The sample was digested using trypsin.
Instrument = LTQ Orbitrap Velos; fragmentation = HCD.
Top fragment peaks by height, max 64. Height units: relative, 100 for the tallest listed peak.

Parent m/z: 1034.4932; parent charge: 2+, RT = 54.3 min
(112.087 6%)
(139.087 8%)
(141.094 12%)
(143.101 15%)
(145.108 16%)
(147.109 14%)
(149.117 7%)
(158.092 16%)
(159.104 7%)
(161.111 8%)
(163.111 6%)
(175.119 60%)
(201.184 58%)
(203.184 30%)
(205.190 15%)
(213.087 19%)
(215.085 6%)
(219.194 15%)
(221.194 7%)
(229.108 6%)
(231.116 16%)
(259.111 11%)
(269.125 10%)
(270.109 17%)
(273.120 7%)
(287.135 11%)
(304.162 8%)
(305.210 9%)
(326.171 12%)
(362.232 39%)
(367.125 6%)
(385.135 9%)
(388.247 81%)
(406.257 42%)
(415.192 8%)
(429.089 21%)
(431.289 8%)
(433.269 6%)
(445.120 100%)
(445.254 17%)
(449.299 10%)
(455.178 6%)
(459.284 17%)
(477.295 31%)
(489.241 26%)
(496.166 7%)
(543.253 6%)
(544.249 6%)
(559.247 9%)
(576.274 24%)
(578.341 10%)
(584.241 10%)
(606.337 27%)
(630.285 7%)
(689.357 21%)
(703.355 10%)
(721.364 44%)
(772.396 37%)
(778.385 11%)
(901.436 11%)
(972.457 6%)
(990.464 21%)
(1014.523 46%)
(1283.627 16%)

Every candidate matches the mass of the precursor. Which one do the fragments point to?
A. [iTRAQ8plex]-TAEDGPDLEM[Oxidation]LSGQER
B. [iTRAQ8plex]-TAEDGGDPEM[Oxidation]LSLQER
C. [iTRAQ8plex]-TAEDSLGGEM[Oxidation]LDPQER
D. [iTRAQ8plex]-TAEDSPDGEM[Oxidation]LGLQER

Choice A ([iTRAQ8plex]-TAEDGPDLEM[Oxidation]LSGQER).

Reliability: 99%
What each peak is: 175.119 [y1+] | 304.162 [y2+] | 489.241 [y4+] | 576.274 [y5+] | 689.357 [y6+] | 406.257 [b1+] | 477.295 [b2+] | 606.337 [b3+] | 721.364 [b4+] | 778.385 [b5+] | 990.464 [b7+] | 158.092 [y1-NH3+] | 287.135 [y2-NH3+] | 415.192 [y3-NH3+] | 559.247 [y5-NH3+] | 772.396 [y7-CH4SO+] | 901.436 [y8-CH4SO+] | 1014.523 [y9-CH4SO+] | 1283.627 [y12-CH4SO+] | 459.284 [b2-H2O+] | 703.355 [b4-H2O+] | 972.457 [b7-H2O+] | 449.299 [a2+] | 578.341 [a3+] | 270.109 [int(DGP)] | 273.120 [int(SGQ)] | 326.171 [int(PDL)] | 385.135 [int(DGPD)] | 112.087 [immonium R-NH3] | 305.210 [cleaved tag]